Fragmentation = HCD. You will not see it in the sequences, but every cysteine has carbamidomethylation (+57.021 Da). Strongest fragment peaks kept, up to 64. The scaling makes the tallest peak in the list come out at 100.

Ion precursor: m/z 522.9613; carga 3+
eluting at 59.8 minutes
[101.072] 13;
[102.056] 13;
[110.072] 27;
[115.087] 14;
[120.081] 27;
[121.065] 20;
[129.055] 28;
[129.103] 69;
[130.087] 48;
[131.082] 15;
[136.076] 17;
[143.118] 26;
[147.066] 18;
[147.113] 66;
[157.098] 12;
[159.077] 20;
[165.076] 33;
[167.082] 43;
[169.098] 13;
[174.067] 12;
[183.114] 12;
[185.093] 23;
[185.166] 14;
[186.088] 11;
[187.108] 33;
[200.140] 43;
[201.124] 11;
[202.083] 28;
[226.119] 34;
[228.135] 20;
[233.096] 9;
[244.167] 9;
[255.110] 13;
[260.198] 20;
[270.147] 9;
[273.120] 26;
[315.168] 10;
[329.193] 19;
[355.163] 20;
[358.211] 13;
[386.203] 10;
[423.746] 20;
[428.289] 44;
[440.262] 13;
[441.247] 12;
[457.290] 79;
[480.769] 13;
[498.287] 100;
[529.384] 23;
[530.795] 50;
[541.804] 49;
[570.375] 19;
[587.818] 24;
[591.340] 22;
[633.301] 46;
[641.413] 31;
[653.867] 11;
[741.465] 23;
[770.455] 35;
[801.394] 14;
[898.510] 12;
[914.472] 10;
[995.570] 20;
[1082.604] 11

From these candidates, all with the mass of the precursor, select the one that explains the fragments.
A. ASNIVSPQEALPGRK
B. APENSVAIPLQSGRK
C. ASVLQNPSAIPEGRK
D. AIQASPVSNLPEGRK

A.

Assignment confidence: near certain
Explained peaks: 147.113 y1 | 457.290 y4 | 570.375 y5 | 641.413 y6 | 770.455 y7 | 898.510 y8 | 995.570 y9 | 498.287 y9++ | 1082.604 y10 | 541.804 y10++ | 591.340 y11++ | 159.077 b2 | 273.120 b3 | 386.203 b4 | 129.103 y1-H2O | 130.087 y1-NH3 | 440.262 y4-NH3 | 441.247 y8-NH3++ | 255.110 b3-H2O | 131.082 a2 | 358.211 a4 | 315.168 internal SNI | 355.163 internal PQE | 101.072 imm. Q | 102.056 imm. E